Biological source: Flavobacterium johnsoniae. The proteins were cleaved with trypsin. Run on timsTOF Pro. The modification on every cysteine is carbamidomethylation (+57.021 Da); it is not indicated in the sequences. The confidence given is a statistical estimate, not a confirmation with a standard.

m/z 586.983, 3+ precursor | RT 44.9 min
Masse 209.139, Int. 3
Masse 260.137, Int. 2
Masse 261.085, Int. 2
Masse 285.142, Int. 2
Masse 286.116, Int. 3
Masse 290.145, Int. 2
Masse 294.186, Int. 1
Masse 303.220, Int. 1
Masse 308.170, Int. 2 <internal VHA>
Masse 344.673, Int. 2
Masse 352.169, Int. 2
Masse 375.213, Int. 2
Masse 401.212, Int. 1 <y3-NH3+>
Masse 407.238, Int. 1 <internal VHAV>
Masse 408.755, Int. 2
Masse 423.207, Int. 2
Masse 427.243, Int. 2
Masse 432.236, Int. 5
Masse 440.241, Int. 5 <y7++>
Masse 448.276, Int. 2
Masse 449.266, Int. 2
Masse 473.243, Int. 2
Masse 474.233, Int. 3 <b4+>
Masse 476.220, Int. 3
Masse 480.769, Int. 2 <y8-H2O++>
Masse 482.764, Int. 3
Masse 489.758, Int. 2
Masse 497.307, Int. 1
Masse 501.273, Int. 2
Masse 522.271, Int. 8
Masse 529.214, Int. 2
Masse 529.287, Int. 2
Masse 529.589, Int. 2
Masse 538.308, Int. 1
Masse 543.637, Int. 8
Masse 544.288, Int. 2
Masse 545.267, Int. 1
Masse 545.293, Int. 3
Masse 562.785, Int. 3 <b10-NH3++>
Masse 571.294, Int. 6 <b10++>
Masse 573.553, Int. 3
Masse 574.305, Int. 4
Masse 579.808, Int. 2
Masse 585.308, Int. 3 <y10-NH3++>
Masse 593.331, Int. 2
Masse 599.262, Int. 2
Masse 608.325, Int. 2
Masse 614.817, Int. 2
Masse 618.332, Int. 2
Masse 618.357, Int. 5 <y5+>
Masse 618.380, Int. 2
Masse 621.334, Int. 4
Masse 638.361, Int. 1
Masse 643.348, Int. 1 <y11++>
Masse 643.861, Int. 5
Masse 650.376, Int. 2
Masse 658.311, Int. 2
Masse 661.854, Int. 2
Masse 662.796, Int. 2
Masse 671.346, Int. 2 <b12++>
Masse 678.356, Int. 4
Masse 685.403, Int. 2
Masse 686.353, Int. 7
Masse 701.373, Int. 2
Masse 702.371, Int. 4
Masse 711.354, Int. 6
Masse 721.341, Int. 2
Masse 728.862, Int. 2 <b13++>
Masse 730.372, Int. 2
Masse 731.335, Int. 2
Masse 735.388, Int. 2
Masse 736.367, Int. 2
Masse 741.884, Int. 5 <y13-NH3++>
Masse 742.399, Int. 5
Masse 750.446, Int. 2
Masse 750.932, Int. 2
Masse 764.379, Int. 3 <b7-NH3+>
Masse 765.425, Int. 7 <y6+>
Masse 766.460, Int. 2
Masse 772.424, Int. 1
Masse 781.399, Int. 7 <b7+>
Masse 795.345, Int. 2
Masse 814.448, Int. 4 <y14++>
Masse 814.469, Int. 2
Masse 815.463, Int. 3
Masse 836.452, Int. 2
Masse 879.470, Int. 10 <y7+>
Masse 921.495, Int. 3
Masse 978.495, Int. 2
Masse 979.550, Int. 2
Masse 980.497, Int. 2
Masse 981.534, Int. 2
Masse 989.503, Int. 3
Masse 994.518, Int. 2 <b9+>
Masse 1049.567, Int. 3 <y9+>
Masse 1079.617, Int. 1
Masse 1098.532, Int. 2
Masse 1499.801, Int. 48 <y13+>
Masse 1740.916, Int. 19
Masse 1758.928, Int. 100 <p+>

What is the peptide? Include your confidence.
#1 MKVDVHAVNFTVDRK (prob. 99%)

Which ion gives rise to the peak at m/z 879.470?
m/z 879.470: y7+, the last 7 residues (NFTVDRK), charge 1+.